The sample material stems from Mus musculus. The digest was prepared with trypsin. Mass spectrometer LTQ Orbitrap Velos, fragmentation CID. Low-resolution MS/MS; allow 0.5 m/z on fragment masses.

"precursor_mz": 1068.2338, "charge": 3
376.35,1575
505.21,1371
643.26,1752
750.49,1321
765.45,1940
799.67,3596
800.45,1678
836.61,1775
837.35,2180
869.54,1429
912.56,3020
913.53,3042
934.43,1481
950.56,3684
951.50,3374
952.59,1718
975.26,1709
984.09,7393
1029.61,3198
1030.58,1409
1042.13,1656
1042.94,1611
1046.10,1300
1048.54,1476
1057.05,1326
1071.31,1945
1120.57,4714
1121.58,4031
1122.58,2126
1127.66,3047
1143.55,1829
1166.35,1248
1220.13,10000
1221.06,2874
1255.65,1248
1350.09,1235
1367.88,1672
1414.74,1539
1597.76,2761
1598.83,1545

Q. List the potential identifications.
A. [+229.1629]-AVENPTATEIQDVC[+125.0477]SAVGLNAFLEK[+229.1629]
Probability: 0.99

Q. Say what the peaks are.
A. 376.35 [y1]; 505.21 [y2]; 643.26 [b4]; 765.45 [y4]; 799.67 [b13++]; 836.61 [y5]; 912.56 [b7]; 913.53 [b14++]; 950.56 [y6]; 1042.13 [b17++]; 1120.57 [y8]; 1121.58 [y8 isotope]; 1255.65 [b10]; 1350.09 [b23++]; 1597.76 [b13]; 1598.83 [b13 isotope]

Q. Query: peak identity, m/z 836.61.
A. What appears at m/z 836.61 is y5, namely the last 5 residues (AFLEK), charge 1+.

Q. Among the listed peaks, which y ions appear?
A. y1, y2, y4, y5, y6 and y8.

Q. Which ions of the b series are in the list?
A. b4, b7, b10, b13, b14, b17 and b23.

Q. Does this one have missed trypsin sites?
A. No missed cleavages.